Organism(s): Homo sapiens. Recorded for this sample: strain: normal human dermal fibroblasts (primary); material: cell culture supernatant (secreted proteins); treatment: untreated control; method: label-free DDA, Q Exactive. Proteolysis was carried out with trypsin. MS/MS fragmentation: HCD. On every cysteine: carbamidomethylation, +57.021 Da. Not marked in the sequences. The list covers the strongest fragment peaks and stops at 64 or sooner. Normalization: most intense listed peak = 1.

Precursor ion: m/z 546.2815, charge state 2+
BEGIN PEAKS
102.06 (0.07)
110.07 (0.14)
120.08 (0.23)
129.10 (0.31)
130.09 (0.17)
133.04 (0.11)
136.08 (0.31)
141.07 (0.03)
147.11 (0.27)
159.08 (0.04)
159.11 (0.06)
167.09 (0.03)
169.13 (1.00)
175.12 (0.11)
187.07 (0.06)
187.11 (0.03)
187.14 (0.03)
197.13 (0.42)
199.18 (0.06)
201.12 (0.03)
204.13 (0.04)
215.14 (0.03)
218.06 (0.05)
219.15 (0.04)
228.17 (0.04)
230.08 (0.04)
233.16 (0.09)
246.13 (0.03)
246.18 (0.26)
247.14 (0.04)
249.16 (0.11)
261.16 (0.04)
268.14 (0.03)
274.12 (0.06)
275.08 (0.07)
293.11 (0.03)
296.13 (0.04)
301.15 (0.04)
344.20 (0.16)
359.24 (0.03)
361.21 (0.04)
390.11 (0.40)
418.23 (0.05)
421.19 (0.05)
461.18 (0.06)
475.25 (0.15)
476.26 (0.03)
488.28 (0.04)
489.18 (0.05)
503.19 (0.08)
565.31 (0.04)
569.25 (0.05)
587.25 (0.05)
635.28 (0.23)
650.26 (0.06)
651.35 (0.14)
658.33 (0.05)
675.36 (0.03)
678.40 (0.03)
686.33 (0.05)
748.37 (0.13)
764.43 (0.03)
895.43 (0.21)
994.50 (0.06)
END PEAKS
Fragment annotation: y1 = 147.11, y2 = 246.18, y3 = 361.21, y4 = 418.23, y5 = 475.25, y6 = 635.28, y7 = 748.37, y8 = 895.43, y9 = 994.50, b2 = 197.13, b3 = 344.20, y1-H2O = 129.10, y1-NH3 = 130.09, y2-H2O = 228.17, a2 = 169.13, internal CG = 218.06, internal VF-CO = 219.15, internal GGD = 230.08, internal FL-CO = 233.16, internal LC-CO = 246.13, internal VF = 247.14, internal FL = 261.16, internal LC = 274.12, internal CGG = 275.08, internal CGGD = 390.11, internal FLC = 421.19, immonium F = 120.08, immonium C(cam) = 133.04
Top candidate: PVFLCGGDVK
Probability correct: 99%
PTMs: only the fixed ones; Molecular formula: C49H78N12O14S; Theoretical neutral mass: 1090.5481 Da; Explained intensity: 69%; Bond coverage: 9 of 9; Species: Homo sapiens; Measured neutral mass: 1090.548 Da